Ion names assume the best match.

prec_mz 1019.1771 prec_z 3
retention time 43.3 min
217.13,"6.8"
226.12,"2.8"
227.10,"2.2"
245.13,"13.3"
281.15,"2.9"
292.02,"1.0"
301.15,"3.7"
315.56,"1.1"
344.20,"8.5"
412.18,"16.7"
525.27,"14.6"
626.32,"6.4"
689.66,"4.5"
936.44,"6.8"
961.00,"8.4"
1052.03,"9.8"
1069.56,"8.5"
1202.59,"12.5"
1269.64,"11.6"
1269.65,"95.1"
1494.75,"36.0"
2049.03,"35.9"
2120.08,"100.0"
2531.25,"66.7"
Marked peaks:
2120.08: b21
1269.65: b12
2531.25: b25
1494.75: b14
2049.03: b20
412.18: internal-PEGQ
525.27: y4
245.13: internal-PF
1052.03: b21-NH3++
1069.56: b10
344.20: internal-PFV
961.00: b18++
217.13: internal-PF-CO
936.44: y8
626.32: b12-H2O++
281.15: y2
226.12: internal-PQ
227.10: internal-EP
Suggested sequence: KRVEQAAQSAAEPQPDTLGAAPEGQPFVY
Assignment confidence: 0.90
PTMs: none
Formula: C134H207N37O45
Mass error: +1.6 ppm
From protein: Ribosomal protein S1 homologue (S1, Q70DX8)
Protein positions: 408-436
Protein's organism: Chlamydomonas reinhardtii
Residues the ladder does not order: K1-A10, A11-E12, P13-Q14, P15-L18, G19-A20, P22-Q25, P26-F27, V28-Y29

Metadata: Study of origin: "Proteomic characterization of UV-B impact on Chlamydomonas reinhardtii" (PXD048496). Origin (species): Chlamydomonas reinhardtii. Digest: trypsin. Spectra were acquired on Q Exactive HF.